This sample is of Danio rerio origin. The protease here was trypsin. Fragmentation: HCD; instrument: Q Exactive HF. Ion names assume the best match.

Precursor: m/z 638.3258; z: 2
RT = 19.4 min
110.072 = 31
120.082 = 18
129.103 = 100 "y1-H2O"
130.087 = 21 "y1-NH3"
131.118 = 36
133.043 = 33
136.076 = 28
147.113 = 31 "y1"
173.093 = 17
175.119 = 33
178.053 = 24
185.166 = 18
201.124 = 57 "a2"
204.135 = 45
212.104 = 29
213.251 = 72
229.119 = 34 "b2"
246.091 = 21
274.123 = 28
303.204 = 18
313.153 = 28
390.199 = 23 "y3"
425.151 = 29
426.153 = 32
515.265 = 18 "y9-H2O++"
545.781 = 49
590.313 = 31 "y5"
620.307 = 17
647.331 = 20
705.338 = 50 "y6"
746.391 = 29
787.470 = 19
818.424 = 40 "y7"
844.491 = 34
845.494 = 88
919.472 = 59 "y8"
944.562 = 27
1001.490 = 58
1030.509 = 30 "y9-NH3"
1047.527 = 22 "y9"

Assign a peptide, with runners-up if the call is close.
VEQTLDSLNEK
Estimated confidence: 0.99
Could also be: n/a

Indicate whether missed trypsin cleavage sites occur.
None.

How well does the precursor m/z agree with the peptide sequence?
The m/z calculates to 638.3250, so the error is +1.3 ppm.